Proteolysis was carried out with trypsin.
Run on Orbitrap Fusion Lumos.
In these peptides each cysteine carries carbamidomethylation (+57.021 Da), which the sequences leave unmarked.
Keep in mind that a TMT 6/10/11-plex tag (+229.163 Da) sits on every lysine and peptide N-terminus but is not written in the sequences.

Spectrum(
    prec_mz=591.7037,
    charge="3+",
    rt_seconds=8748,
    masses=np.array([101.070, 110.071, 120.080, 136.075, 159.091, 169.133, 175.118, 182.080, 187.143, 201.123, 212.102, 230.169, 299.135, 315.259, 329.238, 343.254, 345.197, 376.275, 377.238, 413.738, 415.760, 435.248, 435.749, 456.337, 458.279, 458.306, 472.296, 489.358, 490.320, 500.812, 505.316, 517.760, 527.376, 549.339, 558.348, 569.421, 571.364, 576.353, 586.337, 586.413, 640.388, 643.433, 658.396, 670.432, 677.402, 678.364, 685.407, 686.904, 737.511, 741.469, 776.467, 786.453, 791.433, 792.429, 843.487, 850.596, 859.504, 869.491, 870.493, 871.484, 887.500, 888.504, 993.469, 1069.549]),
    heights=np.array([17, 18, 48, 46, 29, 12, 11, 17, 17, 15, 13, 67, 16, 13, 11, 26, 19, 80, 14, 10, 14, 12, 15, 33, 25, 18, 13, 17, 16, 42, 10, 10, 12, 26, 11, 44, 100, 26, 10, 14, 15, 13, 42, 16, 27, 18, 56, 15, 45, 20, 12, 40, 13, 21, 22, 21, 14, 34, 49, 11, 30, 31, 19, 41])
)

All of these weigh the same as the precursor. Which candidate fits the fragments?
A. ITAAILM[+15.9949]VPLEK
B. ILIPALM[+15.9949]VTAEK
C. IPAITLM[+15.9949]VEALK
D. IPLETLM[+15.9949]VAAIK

Answer: B (ILIPALM[+15.9949]VTAEK). The counts of b and y ions that match are 3 for A, 10 for B, 3 for C and 3 for D.

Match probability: 99%
Ions assigned: 376.28 y1, 505.32 y2, 576.35 y3, 677.40 y4, 776.47 y5, 343.25 b1, 456.34 b2, 569.42 b3, 737.51 b5, 850.60 b6, 558.35 y3-H2O, 859.50 y6-CH4SO, 315.26 a1, 230.17 cleaved tag